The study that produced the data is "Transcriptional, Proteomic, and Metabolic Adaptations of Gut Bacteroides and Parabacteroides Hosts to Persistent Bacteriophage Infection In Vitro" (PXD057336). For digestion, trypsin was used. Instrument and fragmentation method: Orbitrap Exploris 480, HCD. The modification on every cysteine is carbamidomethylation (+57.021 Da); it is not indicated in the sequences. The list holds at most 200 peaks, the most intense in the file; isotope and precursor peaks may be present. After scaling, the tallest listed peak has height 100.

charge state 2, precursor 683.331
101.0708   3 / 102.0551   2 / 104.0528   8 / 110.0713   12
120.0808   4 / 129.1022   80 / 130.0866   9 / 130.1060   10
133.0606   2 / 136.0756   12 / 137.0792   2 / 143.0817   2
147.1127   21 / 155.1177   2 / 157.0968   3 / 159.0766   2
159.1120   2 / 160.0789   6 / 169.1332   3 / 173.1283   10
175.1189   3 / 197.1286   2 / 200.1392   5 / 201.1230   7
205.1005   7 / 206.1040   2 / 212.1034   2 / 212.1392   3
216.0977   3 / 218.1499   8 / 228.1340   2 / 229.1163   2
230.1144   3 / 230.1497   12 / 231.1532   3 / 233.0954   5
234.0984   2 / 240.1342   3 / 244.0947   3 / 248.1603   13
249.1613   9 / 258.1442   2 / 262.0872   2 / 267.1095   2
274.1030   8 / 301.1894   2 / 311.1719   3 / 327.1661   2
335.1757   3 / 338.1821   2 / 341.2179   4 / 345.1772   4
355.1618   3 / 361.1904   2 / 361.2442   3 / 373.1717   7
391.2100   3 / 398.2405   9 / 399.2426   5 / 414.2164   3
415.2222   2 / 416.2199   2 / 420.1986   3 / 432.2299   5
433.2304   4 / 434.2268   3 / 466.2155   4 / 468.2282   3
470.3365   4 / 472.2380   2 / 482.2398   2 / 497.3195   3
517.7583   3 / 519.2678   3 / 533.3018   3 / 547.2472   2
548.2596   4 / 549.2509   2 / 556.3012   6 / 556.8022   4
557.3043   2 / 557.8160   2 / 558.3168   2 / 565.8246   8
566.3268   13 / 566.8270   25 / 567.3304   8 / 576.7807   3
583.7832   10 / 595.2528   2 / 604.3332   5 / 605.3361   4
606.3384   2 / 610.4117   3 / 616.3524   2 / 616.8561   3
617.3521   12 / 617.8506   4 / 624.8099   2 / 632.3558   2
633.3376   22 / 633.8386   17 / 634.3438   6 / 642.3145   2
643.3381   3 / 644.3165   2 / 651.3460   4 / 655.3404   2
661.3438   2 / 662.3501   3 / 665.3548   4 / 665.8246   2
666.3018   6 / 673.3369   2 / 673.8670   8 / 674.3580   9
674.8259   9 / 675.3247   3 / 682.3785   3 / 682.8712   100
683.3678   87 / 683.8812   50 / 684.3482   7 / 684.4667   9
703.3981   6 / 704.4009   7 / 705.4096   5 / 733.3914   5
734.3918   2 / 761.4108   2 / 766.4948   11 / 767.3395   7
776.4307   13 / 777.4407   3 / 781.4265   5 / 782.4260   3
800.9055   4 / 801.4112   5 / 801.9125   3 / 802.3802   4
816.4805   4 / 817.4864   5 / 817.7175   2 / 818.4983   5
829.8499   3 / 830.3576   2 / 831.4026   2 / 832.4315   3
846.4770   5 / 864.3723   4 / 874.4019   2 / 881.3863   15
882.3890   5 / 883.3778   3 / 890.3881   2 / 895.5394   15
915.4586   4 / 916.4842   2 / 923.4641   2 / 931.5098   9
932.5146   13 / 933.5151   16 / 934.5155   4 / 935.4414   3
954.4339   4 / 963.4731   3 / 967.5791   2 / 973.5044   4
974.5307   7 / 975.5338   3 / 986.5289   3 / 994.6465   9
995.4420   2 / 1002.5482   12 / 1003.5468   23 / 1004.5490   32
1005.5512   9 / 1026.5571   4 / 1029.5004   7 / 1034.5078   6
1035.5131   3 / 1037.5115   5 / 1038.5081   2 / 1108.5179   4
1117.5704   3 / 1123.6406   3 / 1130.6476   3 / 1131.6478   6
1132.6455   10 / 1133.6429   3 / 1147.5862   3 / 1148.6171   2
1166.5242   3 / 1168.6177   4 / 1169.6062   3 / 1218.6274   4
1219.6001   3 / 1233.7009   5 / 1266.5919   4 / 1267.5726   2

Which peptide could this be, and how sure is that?
VGTNLNTAEMGMK [high, 99%]

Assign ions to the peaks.
y1 (147.1127) | y3 (335.1757) | y4 (466.2155) | y5 (595.2528) | y6 (666.3018) | y7 (767.3395) | y8 (881.3863) | y10 (1108.5179) | y12 (1266.5919) | b2 (157.0968) | b3 (258.1442) | y1-NH3 (130.0866) | y8-NH3 (864.3723) | b3-H2O (240.1342) | b4-NH3 (355.1618) | a2 (129.1022) | a3 (230.1497) | precursor-NH3++ (674.8259) | Imm-E (102.0551) | Imm-M (104.0528) | a2 13C (130.1060) | a3 13C (231.1532) | precursor-NH3++ 13C (675.3247) | y8 13C (882.3890)
Looks chimeric with: VPGHQIAEMALAK (2+), giving b2 (197.1286) | y2 (218.1499) | b4 (391.2100) | b5 (519.2678) | b6 (632.3558) | y6 (662.3501) | y7 (733.3914) | b8 (832.4315) | y8 (846.4770) | b9 (963.4731) | y9 (974.5307) | b10 (1034.5078) | b11 (1147.5862) | y11 (1168.6177) | b12 (1218.6274)